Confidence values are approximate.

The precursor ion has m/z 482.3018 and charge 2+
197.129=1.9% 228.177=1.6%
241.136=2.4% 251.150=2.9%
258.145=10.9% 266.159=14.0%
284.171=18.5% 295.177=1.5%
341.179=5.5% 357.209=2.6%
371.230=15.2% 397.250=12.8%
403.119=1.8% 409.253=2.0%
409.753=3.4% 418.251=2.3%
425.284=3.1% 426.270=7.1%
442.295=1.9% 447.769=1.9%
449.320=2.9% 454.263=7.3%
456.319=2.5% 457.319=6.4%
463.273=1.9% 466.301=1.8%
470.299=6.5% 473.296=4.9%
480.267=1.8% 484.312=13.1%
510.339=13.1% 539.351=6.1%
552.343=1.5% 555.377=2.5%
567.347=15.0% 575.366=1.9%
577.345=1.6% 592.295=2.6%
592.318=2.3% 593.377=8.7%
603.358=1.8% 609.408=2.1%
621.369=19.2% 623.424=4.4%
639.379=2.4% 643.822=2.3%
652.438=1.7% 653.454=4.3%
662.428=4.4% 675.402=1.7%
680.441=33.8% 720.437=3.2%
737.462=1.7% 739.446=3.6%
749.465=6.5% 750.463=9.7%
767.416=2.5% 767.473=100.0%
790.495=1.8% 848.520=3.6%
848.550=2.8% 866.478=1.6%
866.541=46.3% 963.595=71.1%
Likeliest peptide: PVSGLLIHK, 99%
Mods: none; Elemental formula: C45H78N12O11; Matched intensity: 74%; Backbone bonds with an ion: 7 of 8; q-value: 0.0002; Protein's organism: Akkermansia muciniphila; Precursor neutral mass: 962.589 Da; Order taken from the database: S3-G4
Peak assignments: y7 at 767.47, p at 963.60, y8 at 866.54, b7 at 680.44, y2 at 284.17, internal-SGLL at 371.23, b6 at 567.35, y2-18 at 266.16, y4 at 510.34, y3 at 397.25, internal-SGL at 258.15, b5 at 454.26, a5 at 426.27, y7-18 at 749.47, a6 at 539.35, b4 at 341.18, p-18^2 at 473.30, b7-18 at 662.43, y5 at 623.42, internal-IH at 251.15, internal-VSGL at 357.21, b8^2 at 409.25, b2 at 197.13, a7 at 652.44

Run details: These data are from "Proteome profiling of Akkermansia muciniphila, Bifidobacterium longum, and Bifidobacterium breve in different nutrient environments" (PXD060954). Organism: Akkermansia muciniphila ATCC BAA-835. Peptides were generated by digestion with trypsin. Spectrometer: timsTOF Pro.